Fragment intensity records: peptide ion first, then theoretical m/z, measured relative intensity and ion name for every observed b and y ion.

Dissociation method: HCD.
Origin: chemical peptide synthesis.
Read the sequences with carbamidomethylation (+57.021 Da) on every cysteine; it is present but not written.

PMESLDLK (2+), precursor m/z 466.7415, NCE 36
147.113	70	y1
229.101	36	b2
260.197	100	y2
358.143	24	b3
375.224	29	y3
488.308	9	y4
575.340	25	y5
673.286	10	b6
704.383	30	y6
835.423	38	y7

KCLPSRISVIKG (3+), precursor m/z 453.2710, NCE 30
204.134	64	y2
289.133	8	b2
317.218	8	y3
371.705	3	b6^2
402.217	8	b3
428.247	6	b7^2
471.763	25	b8^2
478.798	42	y9^2
503.319	3	y5
521.297	100	b9^2
535.340	39	y10^2
577.839	72	b10^2
615.355	61	y11^2
942.519	3	b8
956.589	19	y9
1041.587	28	b9

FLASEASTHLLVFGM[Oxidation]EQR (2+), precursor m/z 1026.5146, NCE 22
175.119	7	y1
261.160	5	b2
303.178	12	y2
332.197	4	b3
419.229	2	b4
432.220	2	y3
548.271	4	b5
579.255	2	y4
619.309	6	b6
636.277	21	y5
706.341	3	b7
752.882	4	y13^2
783.345	40	y6
807.388	4	b8
817.404	3	y14^2
860.920	13	y15^2
882.414	24	y7
896.438	14	y16^2
944.447	15	b9
952.980	2	y17^2
995.498	100	y8
1057.531	25	b10
1108.582	13	y9
1170.615	17	b11
1245.641	13	y10
1269.684	24	b12
1346.688	5	y11
1416.752	10	b13
1433.721	6	y12
1504.758	5	y13
1633.800	2	y14
1749.852	2	b16
1877.910	2	b17

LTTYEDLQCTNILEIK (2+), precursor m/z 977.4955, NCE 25
147.113	22	y1
215.139	7	b2
260.197	36	y2
389.239	37	y3
502.324	43	y4
608.293	11	b5
723.320	22	b6
729.451	9	y6
819.906	11	y13^2
830.498	40	y7
870.430	25	y14^2
920.953	9	y15^2
964.462	9	b8
990.529	100	y8
1118.587	84	y9
1231.672	38	y10
1346.698	80	y11
1452.667	19	b12
1475.741	40	y12
1739.852	11	y14

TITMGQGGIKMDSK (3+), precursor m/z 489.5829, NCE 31
147.113	40	y1
215.139	51	b2
234.145	100	y2
316.187	6	b3
349.172	4	y3
480.212	16	y4
482.250	6	y9^2
510.761	58	y10^2
576.281	28	y11^2
608.307	22	y5
626.805	86	y12^2
778.413	21	y7
835.434	60	y8
963.493	5	y9
1020.514	85	y10

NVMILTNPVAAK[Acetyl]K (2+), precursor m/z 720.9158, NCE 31
147.113	12	y1
214.119	100	b2
317.218	28	y2
345.159	92	b3
388.255	22	y3
458.243	28	b4
459.293	30	y4
492.298	31	y9^2
558.361	4	y5
571.327	8	b5
655.414	77	y6
672.375	4	b6
769.457	35	y7
870.504	67	y8
983.588	85	y9
1096.672	47	y10
1227.713	46	y11

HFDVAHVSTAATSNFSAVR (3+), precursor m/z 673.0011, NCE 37
175.119	28	y1
285.135	23	b2
354.167	100	b6^2
400.162	8	b3
403.701	15	b7^2
432.257	10	y4
447.217	20	b8^2
499.230	18	b4
570.267	85	b5
579.325	15	y5
693.368	10	y6
707.326	26	b6
780.400	23	y7
881.448	33	y8
952.485	34	y9
1023.522	28	y10
1124.569	21	y11
1211.601	54	y12
1310.670	10	y13

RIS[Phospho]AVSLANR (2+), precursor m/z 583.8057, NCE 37
175.119	100	y1
270.192	27	b2
289.162	9	y2
360.199	7	y3
473.283	10	y4
560.315	43	y5
659.383	22	y6
730.421	59	y7

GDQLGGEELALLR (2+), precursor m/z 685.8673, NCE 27
173.056	9	b2
175.119	8	y1
288.203	8	y2
301.114	55	b3
401.287	9	y3
414.198	11	b4
471.220	3	b5
472.324	10	y4
528.241	2	b6
535.814	1	y10^2
585.408	9	y5
599.843	3	y11^2
657.284	1	b7
714.451	12	y6
786.326	1	b8
843.493	8	y7
899.411	1	b9
900.515	25	y8
957.536	100	y9
970.448	2	b10
1070.620	23	y10
1083.532	1	b11
1198.679	1	y11

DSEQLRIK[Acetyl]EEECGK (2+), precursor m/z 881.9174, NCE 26
147.113	4	y1
204.134	17	y2
364.165	34	y3
493.208	14	y4
573.251	4	b5
622.250	16	y5
716.367	15	y11^2
729.353	10	b6
751.293	15	y6
824.404	100	y13^2
842.437	4	b7
921.398	9	y7
1012.542	19	b8
1034.482	3	y8
1141.585	20	b9
1190.583	3	y9
1270.627	22	b10
1399.670	29	b11
1559.701	12	b12
1616.722	9	b13